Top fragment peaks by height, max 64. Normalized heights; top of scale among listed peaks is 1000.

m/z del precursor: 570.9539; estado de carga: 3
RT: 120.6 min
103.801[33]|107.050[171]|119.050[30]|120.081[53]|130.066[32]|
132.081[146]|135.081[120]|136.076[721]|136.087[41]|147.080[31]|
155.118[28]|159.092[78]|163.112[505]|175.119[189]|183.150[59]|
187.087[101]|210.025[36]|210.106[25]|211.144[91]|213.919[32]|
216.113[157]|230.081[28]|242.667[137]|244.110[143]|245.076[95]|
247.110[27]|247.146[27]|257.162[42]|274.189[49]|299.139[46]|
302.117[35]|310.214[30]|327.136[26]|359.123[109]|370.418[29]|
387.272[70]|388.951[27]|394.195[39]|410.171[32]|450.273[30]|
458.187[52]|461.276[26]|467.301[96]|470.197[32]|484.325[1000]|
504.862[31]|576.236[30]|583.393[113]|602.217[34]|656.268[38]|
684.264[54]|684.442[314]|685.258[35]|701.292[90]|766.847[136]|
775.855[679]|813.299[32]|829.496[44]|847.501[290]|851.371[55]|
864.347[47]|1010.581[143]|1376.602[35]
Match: GWDENVYYTVPLVR [0.99]
Modifications: none
Calculated monoisotopic mass: 1709.8413 Da
Precursor mass error: -0.8 ppm
Share of listed intensity explained: 61%
Bonds covered: 10 of 13
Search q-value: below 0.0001
Taxon: Homo sapiens
Measured neutral mass: 1709.840 Da
Order not fixed by the main ion series: G1-W2, D3-N5
Labelled peaks: y4 = 484.325, immonium Y = 136.076, y6 = 684.442, y7 = 847.501, y1 = 175.119, a2 = 216.113, y8 = 1010.581, b2 = 244.110, y4++ = 242.667, y5 = 583.393, internal DEN = 359.123, y4-NH3 = 467.301, internal DE = 245.076, internal PL = 211.144, b6 = 701.292, immonium W = 159.092, y3 = 387.272, internal PL-CO = 183.150, b6-NH3 = 684.264, internal DENV = 458.187, y2 = 274.189, b7 = 864.347, internal YY-CO = 299.139, y7-H2O = 829.496, y2-NH3 = 257.162, b5 = 602.217, internal VPL = 310.214, internal YY = 327.136

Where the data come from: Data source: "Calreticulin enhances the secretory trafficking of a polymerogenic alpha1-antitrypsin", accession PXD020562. Sample species: Homo sapiens. Conditions of this sample: strain: Huh7.5; material: hepatoma cells; treatment: transfected with eYFP-ATZ; extract: GFP-Trap pull-down of eYFP-ATZ. The sample was digested using trypsin. The experiment used HCD for fragmentation.